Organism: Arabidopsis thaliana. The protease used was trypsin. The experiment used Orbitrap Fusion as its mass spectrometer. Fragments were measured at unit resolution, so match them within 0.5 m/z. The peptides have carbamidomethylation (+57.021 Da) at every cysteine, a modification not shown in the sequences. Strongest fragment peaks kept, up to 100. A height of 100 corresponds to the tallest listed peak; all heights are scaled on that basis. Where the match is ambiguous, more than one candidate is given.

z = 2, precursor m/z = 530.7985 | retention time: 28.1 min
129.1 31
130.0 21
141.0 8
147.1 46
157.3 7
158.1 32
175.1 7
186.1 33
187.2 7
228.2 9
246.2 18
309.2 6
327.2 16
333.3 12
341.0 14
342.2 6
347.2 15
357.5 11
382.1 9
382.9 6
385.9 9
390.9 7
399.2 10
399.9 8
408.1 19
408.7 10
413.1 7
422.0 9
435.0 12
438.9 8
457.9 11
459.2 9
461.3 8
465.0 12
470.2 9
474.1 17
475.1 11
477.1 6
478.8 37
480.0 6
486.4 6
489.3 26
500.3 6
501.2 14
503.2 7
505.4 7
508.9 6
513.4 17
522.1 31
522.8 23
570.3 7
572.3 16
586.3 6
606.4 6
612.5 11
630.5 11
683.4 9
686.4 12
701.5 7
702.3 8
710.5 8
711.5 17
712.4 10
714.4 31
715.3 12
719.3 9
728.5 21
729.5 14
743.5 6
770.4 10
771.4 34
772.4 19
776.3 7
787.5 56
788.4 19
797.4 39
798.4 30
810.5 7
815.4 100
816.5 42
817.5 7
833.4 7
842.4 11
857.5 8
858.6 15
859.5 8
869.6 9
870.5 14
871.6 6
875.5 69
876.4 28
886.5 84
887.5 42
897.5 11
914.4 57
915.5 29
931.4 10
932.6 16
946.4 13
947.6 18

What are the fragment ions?
147.1	y1 +K
246.2	y2 +V
347.2	y3 +T
572.3	y5 +PQ
728.5	y6 +R
875.5	y7 +F
946.4	y8 +A
186.1	b2 +NA
333.3	b3 +F
489.3	b4 +R
586.3	b5 +P
714.4	b6 +Q
815.4	b7 +T
914.4	b8 +V
129.1	y1-H2O
228.2	y2-H2O
710.5	y6-H2O
857.5	y7-H2O
797.4	b7-H2O
897.5	b8-NH3
158.1	a2
461.3	a4
686.4	a6
522.1	precursor-H2O^2
715.3	b6 M+1
816.5	b7 M+1
876.4	y7 M+1
915.5	b8 M+1

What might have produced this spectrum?
NAFRPQTVK
Reliability: high, 99%

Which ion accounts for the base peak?
m/z 815.4: b7, the first 7 residues (NAFRPQT), charge 1+.

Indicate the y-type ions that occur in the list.
y1, y2, y3, y5, y6, y7 and y8.

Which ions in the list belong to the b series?
b2, b3, b4, b5, b6, b7 and b8.

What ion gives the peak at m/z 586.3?
At m/z 586.3: b5, corresponding to the first 5 residues (NAFRP), charge 1+.